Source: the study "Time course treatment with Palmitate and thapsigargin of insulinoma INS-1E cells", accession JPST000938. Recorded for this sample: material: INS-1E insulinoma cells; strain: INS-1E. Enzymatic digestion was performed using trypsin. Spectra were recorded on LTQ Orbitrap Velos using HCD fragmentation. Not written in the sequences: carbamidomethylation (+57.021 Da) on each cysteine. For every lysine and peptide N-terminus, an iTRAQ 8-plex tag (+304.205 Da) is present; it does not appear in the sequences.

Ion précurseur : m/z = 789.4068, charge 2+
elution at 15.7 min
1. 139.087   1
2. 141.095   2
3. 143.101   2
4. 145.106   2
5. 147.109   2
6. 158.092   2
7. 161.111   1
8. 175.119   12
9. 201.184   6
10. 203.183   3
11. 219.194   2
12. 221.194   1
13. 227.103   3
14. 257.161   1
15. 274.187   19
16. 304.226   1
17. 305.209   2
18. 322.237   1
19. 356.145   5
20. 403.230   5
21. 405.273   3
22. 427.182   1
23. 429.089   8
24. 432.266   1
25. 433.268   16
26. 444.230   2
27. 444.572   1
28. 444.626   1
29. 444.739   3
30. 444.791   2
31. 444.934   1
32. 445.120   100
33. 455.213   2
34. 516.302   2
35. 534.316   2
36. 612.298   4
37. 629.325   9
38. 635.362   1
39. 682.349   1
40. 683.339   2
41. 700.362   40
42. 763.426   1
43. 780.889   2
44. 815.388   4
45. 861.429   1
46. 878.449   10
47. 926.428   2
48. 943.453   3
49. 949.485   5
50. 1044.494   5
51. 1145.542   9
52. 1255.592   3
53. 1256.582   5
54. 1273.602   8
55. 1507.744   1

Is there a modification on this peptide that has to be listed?
The answer is no.

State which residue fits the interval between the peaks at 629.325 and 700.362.
The peaks are 71.037 apart, matching alanine (A) with residue mass 71.037.

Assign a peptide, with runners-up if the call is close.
{"QTTQDAPEEVR": "very high, 99%"}

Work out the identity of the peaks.
175.119 y1
274.187 y2
403.230 y3
629.325 y5
700.362 y6
815.388 y7
943.453 y8
1044.494 y9
1145.542 y10
433.268 b1
534.316 b2
635.362 b3
763.426 b4
878.449 b5
949.485 b6
158.092 y1-17
257.161 y2-17
612.298 y5-17
682.349 y6-18
683.339 y6-17
926.428 y8-17
516.302 b2-18
861.429 b5-17
405.273 a1
780.889 precursor-17^2
227.103 internal PE
356.145 internal PEE
427.182 internal APEE
455.213 internal PEEV
305.209 tag ion

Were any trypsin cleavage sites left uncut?
No site was missed.